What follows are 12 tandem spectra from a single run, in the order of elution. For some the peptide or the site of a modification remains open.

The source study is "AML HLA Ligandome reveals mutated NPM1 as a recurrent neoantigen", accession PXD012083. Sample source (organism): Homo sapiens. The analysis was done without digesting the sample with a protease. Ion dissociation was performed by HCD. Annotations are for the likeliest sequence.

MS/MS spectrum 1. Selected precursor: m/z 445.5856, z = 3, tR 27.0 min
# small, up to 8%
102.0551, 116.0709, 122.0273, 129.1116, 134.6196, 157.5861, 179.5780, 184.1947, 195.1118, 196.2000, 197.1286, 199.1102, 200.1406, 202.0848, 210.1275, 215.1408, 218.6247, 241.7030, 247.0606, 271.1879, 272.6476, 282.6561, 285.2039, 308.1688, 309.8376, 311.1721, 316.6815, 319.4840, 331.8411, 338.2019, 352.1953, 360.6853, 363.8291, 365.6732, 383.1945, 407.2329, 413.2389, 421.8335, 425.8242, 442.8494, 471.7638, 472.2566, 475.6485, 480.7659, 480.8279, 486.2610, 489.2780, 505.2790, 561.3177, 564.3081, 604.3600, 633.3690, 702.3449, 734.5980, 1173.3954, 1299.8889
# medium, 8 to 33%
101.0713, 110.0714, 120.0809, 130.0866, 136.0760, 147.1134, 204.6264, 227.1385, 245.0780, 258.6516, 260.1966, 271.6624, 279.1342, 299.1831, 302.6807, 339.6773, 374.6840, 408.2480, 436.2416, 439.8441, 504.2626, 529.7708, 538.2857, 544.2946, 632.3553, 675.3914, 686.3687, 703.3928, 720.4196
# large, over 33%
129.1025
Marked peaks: imm. E (102.0551), imm. F (120.0809), y_1-H2O (129.1025), y_1-NH3 (130.0866), y_1 (147.1134), y_2 (260.1966), b_4-NH3++ (272.6476), b_2 (285.2039), b_5-NH3++ (308.1688), b_5++ (316.6815), b_6++ (352.1953), b_8-H2O++ (471.7638), b_8-NH3++ (472.2566), b_8++ (480.7659), y_4-H2O (486.2610), y_4 (504.2626), b_9-NH3++ (529.7708), b_9++ (538.2857), b_4-NH3 (544.2946), b_4 (561.3177), a_5 (604.3600), b_5 (632.3553), b_6-NH3 (686.3687), b_6 (703.3928)
Best candidate: KRFEAAKEDLK
P(correct): 0.99
Close rivals: none in contention
Calculated monoisotopic mass: 1333.7354 Da | Precursor mass error: -0.3 ppm | Intensity explained: 43% | Backbone bonds with an ion: 8 of 10 | Protein: Activating transcription factor 7-interacting protein 1 (ATF7IP, Q6VMQ6) | Location: 651-661

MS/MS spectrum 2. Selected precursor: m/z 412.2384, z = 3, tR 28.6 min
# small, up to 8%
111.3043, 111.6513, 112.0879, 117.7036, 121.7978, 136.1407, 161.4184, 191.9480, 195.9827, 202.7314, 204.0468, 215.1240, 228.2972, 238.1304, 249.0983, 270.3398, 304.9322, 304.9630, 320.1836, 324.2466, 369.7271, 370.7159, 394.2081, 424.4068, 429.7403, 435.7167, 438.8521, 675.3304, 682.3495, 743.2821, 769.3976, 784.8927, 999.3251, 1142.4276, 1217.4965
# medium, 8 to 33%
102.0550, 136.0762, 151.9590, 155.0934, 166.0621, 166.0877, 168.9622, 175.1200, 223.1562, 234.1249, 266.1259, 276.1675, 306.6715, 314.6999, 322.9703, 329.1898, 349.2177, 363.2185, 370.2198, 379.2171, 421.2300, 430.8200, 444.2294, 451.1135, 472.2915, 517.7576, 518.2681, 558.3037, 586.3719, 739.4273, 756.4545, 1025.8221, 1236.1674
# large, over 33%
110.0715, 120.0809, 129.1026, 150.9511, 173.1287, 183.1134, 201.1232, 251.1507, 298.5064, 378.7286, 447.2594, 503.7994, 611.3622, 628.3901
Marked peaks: a_1 (102.0550), imm. H (110.0715), imm. R-NH3 (112.0879), y_1 (175.1200), a_2 (201.1232), y_2 (276.1675), y_7+++ (298.5064), y_5++ (314.6999), y_6-H2O++ (369.7271), y_6-NH3++ (370.2198), y_6++ (378.7286), y_7++ (447.2594), y_8++ (503.7994), y_5-NH3 (611.3622), y_5 (628.3901), y_6-NH3 (739.4273), y_6 (756.4545)
Best candidate: EVLHQPVRTR
P(correct): 0.99
Close rivals: none in contention
Calculated monoisotopic mass: 1233.6942 Da | Precursor mass error: -0.7 ppm | Intensity explained: 41% | Backbone bonds with an ion: 6 of 9 | Protein: E3 ubiquitin-protein ligase RNF125 (RNF125, Q96EQ8) | Location: 42-51

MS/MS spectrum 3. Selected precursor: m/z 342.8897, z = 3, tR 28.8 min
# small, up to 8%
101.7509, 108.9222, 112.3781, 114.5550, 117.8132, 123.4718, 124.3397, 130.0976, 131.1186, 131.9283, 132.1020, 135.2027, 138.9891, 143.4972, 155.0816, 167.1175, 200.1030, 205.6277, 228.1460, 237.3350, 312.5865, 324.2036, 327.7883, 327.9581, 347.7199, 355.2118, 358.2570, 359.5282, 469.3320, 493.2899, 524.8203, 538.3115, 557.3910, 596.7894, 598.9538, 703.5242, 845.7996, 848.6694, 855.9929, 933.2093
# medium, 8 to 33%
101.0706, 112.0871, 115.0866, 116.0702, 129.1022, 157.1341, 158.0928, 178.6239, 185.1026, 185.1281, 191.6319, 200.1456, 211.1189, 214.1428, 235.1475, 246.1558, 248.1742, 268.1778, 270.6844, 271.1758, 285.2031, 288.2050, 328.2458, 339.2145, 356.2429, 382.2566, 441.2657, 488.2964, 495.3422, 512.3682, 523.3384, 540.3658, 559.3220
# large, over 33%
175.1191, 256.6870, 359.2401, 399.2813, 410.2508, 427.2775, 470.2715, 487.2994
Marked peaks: imm. Q (101.0706), imm. R-NH3 (112.0871), internal-AL-CO (157.1341), y_1-NH3 (158.0928), y_1 (175.1191), b_3++ (178.6239), internal-AL (185.1281), internal-QA (200.1030), b_4-NH3++ (205.6277), b_4++ (214.1428), internal-RA (228.1460), b_2-NH3 (268.1778), b_5++ (270.6844), y_2-NH3 (271.1758), b_2 (285.2031), y_2 (288.2050), a_3 (328.2458), b_3-NH3 (339.2145), b_3 (356.2429), y_3 (359.2401), a_4 (399.2813), b_4-NH3 (410.2508), b_4 (427.2775), y_8-NH3++ (441.2657), y_4-NH3 (470.2715), y_4 (487.2994), a_5 (512.3682), b_5-NH3 (523.3384), b_5 (540.3658)
Best candidate: KRAALQALR
P(correct): 0.99
Close rivals: none in contention
Calculated monoisotopic mass: 1025.6458 Da | Precursor mass error: +1.4 ppm | Intensity explained: 60% | Backbone bonds with an ion: 7 of 8 | Protein: Charged multivesicular body protein 4a (CHMP4A, Q9BY43) | Location: 59-67

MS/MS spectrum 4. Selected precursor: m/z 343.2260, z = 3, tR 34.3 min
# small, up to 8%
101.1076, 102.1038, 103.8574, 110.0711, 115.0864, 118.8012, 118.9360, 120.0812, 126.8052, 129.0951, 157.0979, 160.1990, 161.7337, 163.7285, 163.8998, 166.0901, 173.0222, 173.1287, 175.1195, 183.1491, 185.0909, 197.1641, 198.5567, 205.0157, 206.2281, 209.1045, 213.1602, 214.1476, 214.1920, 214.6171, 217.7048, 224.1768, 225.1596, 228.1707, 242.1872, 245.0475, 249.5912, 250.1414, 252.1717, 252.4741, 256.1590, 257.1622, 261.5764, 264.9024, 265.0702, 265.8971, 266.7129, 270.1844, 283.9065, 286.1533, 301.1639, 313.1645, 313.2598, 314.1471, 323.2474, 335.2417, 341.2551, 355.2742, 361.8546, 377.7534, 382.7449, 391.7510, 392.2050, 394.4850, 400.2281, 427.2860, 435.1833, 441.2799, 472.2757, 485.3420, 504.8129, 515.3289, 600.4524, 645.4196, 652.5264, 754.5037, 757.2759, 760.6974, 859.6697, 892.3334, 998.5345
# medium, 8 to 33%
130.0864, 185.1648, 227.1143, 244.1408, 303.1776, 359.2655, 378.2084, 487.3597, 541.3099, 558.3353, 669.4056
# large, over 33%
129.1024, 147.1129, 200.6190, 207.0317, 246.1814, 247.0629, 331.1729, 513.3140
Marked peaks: imm. K (101.1076), y_1-H2O (129.1024), y_1-NH3 (130.0864), y_1 (147.1129), b_3++ (166.0901), b_4++ (214.6171), b_2-NH3 (227.1143), y_2-H2O (228.1707), b_2 (244.1408), y_2 (246.1814), a_3 (303.1776), b_3-H2O (313.1645), b_3-NH3 (314.1471), b_3 (331.1729), y_3-H2O (341.2551), y_3 (359.2655), b_7-H2O++ (382.7449), b_7++ (391.7510), b_8++ (441.2799), y_4 (487.3597), a_5 (513.3140), b_5 (541.3099), b_6 (669.4056)
Best candidate: SRSPLKIVK
P(correct): 0.99
Close rivals: none in contention
Calculated monoisotopic mass: 1026.6550 Da | Precursor mass error: +1.2 ppm | Intensity explained: 53% | Backbone bonds with an ion: 7 of 8 | Protein: Band 4.1-like protein 3 (EPB41L3, Q9Y2J2) | Location: 97-105

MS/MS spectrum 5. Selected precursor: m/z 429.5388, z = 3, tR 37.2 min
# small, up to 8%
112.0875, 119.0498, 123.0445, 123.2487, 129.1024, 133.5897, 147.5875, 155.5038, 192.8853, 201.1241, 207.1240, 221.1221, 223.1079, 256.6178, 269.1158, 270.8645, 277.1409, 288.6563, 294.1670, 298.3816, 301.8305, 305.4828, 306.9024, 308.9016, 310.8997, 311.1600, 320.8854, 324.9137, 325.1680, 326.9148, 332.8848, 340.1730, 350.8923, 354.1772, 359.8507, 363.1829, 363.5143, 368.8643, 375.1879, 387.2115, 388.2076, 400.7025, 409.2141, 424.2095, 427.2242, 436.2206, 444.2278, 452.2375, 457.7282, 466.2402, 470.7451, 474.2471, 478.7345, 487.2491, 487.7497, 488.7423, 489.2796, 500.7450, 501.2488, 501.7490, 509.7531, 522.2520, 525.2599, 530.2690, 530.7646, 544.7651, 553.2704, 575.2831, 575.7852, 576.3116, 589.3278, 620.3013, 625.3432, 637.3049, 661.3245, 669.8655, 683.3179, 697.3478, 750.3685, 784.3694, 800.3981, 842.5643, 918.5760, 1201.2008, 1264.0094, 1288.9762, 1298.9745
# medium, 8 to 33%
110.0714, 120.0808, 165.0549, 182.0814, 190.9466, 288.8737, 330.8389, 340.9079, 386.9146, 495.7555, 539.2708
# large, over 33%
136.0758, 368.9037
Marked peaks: imm. H (110.0714), imm. R-NH3 (112.0875), imm. F (120.0808), imm. Y (136.0758), b_2++ (147.5875), y_1 (182.0814), b_3++ (221.1221), y_2 (269.1158), b_2-NH3 (277.1409), b_2 (294.1670), b_6-NH3++ (400.7025), b_6++ (409.2141), b_3-NH3 (424.2095), b_7-NH3++ (457.7282), b_7++ (466.2402), b_8-H2O++ (500.7450), b_8-H2O++ iso1 (501.2488), b_8++ (509.7531), b_9-NH3++ (544.7651), b_9++ (553.2704), y_9++ (575.2831), y_9++ iso1 (575.7852), b_5 (661.3245), y_6 (683.3179), b_6-NH3 (800.3981)
Best candidate: HRFYGRNSSY
P(correct): 0.99
Close rivals: none in contention
Calculated monoisotopic mass: 1285.5952 Da | Precursor mass error: -0.5 ppm | Intensity explained: 29% | Backbone bonds with an ion: 9 of 9 | Protein: Ras GTPase-activating protein-binding protein 2 (G3BP2, Q9UN86) | Location: 31-40

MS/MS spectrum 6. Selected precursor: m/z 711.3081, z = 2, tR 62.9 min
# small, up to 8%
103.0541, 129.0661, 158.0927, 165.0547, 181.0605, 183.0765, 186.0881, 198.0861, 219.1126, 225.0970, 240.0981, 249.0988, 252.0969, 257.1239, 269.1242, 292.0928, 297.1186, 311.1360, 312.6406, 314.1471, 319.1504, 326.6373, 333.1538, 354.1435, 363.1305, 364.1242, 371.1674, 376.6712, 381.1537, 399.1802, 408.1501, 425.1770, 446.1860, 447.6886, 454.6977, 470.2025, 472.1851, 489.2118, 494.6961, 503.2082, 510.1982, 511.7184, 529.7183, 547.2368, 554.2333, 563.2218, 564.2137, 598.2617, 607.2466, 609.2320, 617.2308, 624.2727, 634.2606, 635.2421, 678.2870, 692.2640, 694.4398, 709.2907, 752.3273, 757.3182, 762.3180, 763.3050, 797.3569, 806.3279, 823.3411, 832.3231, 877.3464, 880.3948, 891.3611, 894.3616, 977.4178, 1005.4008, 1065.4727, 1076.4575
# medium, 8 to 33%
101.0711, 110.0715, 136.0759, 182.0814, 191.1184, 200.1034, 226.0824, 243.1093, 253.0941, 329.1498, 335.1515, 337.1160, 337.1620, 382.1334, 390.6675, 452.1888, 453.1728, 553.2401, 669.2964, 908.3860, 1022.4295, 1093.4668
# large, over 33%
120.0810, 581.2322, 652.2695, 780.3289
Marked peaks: imm. Q (101.0711), imm. H (110.0715), imm. F (120.0810), imm. Y (136.0759), internal-NA-CO (158.0927), y_1 (182.0814), b_2-NH3 (183.0765), internal-NA (186.0881), internal-AF-CO (191.1184), b_2 (200.1034), internal-AF (219.1126), internal-HD-CO (225.0970), internal-QN (243.1093), internal-HD (253.0941), internal-QQ (257.1239), internal-QNA (314.1471), b_3-H2O (319.1504), b_6++ (326.6373), y_2 (329.1498), internal-NAF (333.1538), b_3 (337.1620), internal-HDE-H2O (364.1242), internal-QQN (371.1674), internal-QHD (381.1537), internal-HDE (382.1334), b_7++ (390.6675), b_8-NH3++ (446.1860), b_4 (452.1888), internal-HDEA (453.1728), b_8++ (454.6977), b_9-NH3++ (503.2082), internal-QHDE (510.1982), b_9++ (511.7184), b_10++ (547.2368), a_5 (553.2401), b_5-H2O (563.2218), b_5 (581.2322), a_6 (624.2727), b_6-H2O (634.2606), b_6-NH3 (635.2421), b_6 (652.2695), b_7-H2O (762.3180), b_7-NH3 (763.3050), b_7 (780.3289), a_8 (880.3948), b_8-NH3 (891.3611), b_8 (908.3860), b_9-NH3 (1005.4008), b_9 (1022.4295), a_10 (1065.4727), b_10 (1093.4668)
Best candidate: AQHDEAQQNAFY
P(correct): 0.99
Close rivals: none in contention
Calculated monoisotopic mass: 1420.6008 Da | Precursor mass error: +0.6 ppm | Intensity explained: 74% | Backbone bonds with an ion: 10 of 11 | Protein: Immunoglobulin G-binding protein A (spa, P38507) | Location: 37-48

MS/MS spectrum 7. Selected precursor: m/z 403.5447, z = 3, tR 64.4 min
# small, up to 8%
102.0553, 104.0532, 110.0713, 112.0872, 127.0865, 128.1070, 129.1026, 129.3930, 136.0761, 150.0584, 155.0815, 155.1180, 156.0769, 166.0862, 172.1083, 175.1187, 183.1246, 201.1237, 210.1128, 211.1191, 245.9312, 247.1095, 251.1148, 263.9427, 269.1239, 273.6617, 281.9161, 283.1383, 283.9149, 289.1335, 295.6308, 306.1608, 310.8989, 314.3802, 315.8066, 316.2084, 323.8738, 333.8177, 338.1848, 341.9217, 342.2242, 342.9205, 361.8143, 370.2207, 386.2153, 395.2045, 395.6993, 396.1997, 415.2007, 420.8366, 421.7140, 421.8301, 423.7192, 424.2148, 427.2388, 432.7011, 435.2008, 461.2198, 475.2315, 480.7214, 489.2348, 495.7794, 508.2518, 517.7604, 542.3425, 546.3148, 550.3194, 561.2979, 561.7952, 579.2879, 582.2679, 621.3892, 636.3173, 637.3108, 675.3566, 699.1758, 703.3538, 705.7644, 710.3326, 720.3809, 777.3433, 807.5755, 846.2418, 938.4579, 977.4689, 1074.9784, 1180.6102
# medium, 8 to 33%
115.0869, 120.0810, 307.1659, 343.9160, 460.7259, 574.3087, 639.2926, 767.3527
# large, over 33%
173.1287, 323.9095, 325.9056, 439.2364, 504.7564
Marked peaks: imm. M (104.0532), imm. H (110.0713), imm. R-NH3 (112.0872), a_2 (173.1287), y_1 (175.1187), b_2 (201.1237), internal-QGP (283.1383), b_3 (338.1848), b_8++ (432.7011), b_9++ (461.2198), y_9++ (504.7564), b_10++ (517.7604), b_5 (582.2679), b_7-CH4SO (703.3538), b_6 (710.3326), b_7 (767.3527)
Best candidate: LSHPM[Oxidation]QGPGLR
P(correct): 0.70
Close rivals: none in contention

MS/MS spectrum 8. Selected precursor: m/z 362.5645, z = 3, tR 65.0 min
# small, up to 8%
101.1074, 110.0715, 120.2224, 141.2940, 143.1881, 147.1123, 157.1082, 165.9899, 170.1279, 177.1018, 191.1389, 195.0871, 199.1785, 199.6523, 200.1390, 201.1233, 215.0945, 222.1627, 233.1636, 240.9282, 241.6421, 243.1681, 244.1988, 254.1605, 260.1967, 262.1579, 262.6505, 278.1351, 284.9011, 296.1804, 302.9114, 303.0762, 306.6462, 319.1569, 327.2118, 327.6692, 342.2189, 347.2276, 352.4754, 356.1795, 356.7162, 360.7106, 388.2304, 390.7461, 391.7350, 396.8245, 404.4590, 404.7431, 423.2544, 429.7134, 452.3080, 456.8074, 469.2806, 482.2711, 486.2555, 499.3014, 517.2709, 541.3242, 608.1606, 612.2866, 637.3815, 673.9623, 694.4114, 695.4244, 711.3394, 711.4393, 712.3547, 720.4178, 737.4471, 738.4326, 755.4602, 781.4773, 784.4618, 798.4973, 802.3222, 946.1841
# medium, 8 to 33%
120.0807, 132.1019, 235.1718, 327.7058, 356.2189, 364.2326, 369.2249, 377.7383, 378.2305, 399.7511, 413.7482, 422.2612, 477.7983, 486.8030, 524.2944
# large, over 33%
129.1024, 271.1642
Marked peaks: imm. K (101.1074), y_1 (132.1019), b_2++ (157.1082), internal-AK (200.1390), y_2-NH3 (243.1681), y_2 (260.1967), b_4-H2O++ (262.1579), b_4-NH3++ (262.6505), b_4++ (271.1642), b_2-NH3 (296.1804), b_5++ (327.7058), b_6-H2O++ (369.2249), b_6++ (378.2305), b_7-H2O++ (404.7431), b_7++ (413.7482), b_8-NH3++ (469.2806), b_8++ (477.7983), b_4-NH3 (524.2944), b_4 (541.3242), b_5-NH3 (637.3815), b_6-H2O (737.4471), b_6-NH3 (738.4326), b_6 (755.4602)
Best candidate: RRIDITAKL
P(correct): 0.99
Close rivals: none in contention
Calculated monoisotopic mass: 1084.6717 Da | Precursor mass error: -0.0 ppm | Intensity explained: 43% | Backbone bonds with an ion: 6 of 8

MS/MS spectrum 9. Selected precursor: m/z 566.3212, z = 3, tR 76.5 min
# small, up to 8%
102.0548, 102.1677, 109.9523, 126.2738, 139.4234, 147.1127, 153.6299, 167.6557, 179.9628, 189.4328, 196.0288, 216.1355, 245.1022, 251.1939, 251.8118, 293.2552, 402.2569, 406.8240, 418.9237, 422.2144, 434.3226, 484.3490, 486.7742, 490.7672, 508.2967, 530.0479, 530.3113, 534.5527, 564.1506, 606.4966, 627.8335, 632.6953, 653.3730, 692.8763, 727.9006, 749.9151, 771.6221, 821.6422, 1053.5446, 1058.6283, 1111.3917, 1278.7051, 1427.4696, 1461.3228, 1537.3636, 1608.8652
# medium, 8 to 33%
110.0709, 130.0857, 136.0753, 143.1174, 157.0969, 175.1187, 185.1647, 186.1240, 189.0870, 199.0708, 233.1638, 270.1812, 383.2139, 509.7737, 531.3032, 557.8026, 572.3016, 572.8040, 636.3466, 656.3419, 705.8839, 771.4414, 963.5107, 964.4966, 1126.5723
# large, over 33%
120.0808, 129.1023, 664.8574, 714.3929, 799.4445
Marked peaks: a_2 (129.1023), imm. Y (136.0753), b_2 (157.0969), y_1 (175.1187), internal-GK (186.1240), b_3 (270.1812), y_9++ (490.7672), y_10++ (572.3016), y_10++ iso1 (572.8040), y_11-NH3++ (627.8335), y_11++ (636.3466), y_12-NH3++ (656.3419), y_12++ (664.8574), y_13-NH3++ (705.8839), y_13++ (714.3929), y_15++ (799.4445), y_10-NH3 (1126.5723)
Best candidate: VGIVGKYGTRYGASLR
P(correct): 0.99
Close rivals: none in contention
Calculated monoisotopic mass: 1695.9420 Da | Precursor mass error: -0.2 ppm | Intensity explained: 48% | Backbone bonds with an ion: 8 of 15 | Protein: Large ribosomal subunit protein eL43 (RPL37A, P61513) | Location: 8-23

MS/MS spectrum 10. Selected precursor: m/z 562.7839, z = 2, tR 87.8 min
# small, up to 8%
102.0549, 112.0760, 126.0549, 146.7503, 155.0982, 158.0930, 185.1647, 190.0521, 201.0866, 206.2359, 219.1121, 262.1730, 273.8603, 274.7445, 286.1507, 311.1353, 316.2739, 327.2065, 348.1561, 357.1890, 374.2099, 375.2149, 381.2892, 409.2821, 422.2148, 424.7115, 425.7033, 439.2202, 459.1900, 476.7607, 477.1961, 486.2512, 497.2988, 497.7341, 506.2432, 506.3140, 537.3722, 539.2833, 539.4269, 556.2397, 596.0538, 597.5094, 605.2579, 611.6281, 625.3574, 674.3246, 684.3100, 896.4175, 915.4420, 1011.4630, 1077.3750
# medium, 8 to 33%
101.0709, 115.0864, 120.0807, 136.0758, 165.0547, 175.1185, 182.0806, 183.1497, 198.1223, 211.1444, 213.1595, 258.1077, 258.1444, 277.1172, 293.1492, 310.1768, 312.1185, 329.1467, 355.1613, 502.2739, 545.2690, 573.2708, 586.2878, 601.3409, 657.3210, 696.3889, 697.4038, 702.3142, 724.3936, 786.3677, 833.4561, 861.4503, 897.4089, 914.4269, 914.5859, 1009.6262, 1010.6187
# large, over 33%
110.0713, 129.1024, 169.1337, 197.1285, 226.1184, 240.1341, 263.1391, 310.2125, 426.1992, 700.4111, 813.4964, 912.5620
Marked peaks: imm. Q (101.0709), imm. E (102.0549), imm. F (120.0807), imm. Y (136.0758), y_1 (182.0806), a_2 (183.1497), b_2 (211.1444), y_2-NH3 (293.1492), y_2 (310.1768), y_3 (439.2202), y_8-NH3++ (497.7341), y_8++ (506.2432), b_5 (539.2833), y_4 (586.2878), y_5 (657.3210), y_6 (786.3677), y_7-H2O (896.4175), y_7 (914.4269)
Best candidate: LPQEAFEKY
P(correct): 0.99
Close rivals: none in contention
Calculated monoisotopic mass: 1123.5550 Da | Precursor mass error: -1.5 ppm | Intensity explained: 17% | Backbone bonds with an ion: 8 of 8 | Protein: Structural maintenance of chromosomes protein 3 (SMC3, Q9UQE7) | Location: 949-957
Likely co-fragmented peptide: IPVLVVQAQR (2+), giving y_1 (175.1185), b_3 (310.2125), y_4 (502.2739), y_5 (601.3409), y_6 (700.4111), y_7 (813.4964), y_8 (912.5620)

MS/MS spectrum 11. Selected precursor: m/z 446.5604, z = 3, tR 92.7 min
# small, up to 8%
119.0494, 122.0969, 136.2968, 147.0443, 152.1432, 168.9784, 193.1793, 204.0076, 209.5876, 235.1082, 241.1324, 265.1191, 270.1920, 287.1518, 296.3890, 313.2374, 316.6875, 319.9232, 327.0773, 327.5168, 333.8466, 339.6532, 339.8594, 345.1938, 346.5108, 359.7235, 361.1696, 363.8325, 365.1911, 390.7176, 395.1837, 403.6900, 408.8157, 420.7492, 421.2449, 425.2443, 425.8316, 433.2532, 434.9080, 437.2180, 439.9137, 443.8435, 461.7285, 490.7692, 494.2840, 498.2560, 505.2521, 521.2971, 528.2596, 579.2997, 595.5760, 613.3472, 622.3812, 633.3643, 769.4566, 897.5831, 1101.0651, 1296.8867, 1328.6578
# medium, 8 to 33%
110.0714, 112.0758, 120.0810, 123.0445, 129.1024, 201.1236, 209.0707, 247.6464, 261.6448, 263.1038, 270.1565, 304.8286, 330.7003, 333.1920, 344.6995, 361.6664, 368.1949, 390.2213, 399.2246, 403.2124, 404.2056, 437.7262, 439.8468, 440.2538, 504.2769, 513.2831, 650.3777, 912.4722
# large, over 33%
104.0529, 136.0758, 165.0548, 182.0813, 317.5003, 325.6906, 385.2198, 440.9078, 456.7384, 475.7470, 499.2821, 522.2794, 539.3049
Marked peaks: imm. M (104.0529), imm. H (110.0714), imm. F (120.0810), imm. Y (136.0758), y_1 (182.0813), internal-FD-CO (235.1082), b_4++ (261.6448), internal-FD (263.1038), b_2 (270.1920), b_5-H2O++ (316.6875), b_5++ (325.6906), b_3-NH3 (368.1949), b_3 (385.2198), b_6-H2O++ (390.2213), b_6++ (399.2246), b_7++ (456.7384), a_4 (494.2840), b_4-NH3 (505.2521), b_8++ (513.2831), b_4 (522.2794), internal-DHKF (528.2596), a_5 (622.3812), b_5 (650.3777), b_7 (912.4722)
Best candidate: RLDHKFDLMY
P(correct): 0.99
Close rivals: none in contention
Calculated monoisotopic mass: 1336.6598 Da | Precursor mass error: -0.3 ppm | Intensity explained: 49% | Backbone bonds with an ion: 8 of 9

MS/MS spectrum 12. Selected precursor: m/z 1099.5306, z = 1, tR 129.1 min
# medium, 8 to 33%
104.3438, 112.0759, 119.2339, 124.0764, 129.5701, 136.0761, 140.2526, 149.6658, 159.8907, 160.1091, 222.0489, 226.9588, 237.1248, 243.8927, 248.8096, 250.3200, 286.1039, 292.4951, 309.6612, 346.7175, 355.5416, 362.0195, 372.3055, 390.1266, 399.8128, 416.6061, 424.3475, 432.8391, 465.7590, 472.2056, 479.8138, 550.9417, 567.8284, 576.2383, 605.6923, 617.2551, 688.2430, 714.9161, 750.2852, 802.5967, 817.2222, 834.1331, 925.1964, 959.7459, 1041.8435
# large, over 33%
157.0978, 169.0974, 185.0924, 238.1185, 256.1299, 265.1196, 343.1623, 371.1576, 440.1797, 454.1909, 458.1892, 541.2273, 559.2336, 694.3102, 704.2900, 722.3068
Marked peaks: imm. Y (136.0761), a_2 (157.0978), b_2 (185.0924), b_3 (256.1299), b_4 (343.1623), internal-PASD (371.1576), b_5-H2O (440.1797), b_5 (458.1892), internal-PASDT (472.2056), b_6-H2O (541.2273), b_6 (559.2336), a_7 (694.3102), b_7-H2O (704.2900), b_7 (722.3068)
Best candidate: SPASDTYIVF
P(correct): 0.99
Close rivals: none in contention
Calculated monoisotopic mass: 1098.5233 Da | Precursor mass error: -0.0 ppm | Intensity explained: 43% | Backbone bonds with an ion: 6 of 9 | Protein: Nascent polypeptide-associated complex subunit alpha (NACA, Q13765) | Location: 114-123